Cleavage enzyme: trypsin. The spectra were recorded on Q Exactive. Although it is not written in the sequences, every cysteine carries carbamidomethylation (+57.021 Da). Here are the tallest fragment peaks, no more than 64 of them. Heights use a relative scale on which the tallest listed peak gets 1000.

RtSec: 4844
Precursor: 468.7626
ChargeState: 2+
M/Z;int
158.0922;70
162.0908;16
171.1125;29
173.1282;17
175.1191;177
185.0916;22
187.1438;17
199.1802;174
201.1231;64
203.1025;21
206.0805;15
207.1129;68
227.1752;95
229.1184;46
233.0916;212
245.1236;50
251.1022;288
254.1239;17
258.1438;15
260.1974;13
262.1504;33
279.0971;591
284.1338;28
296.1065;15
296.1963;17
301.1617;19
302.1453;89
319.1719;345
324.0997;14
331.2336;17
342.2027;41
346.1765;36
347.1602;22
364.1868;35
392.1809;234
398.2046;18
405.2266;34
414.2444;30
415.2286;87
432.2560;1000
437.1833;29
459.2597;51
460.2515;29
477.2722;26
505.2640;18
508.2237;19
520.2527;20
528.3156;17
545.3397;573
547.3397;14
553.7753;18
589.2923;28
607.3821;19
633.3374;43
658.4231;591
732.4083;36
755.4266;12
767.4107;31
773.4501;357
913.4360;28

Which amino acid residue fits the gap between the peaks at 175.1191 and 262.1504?
Here the gap is 87.0313, a match for serine (S) with its residue mass of 87.0320.

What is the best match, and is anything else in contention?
{"YDLILGSR": "99%"}

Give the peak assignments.
432.2560 y4, 658.4231 y6, 279.0971 b2, 545.3397 y5, 773.4501 y7, 319.1719 y3, 251.1022 a2, 392.1809 b3, 175.1191 y1, 199.1802 internal-LI-CO, 227.1752 internal-LI, 302.1453 y3-NH3, 415.2286 y4-NH3, 158.0922 y1-NH3, 201.1231 internal-DL-CO, 245.1236 y2-NH3, 229.1184 internal-DL, 342.2027 internal-DLI, 364.1868 a3, 262.1504 y2, 414.2444 y4-H2O, 460.2515 prec-NH3²⁺, 171.1125 internal-LG, 477.2722 a4, 301.1617 y3-H2O, 505.2640 b4, 528.3156 y5-NH3, 258.1438 internal-LGS

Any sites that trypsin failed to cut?
Count: 0.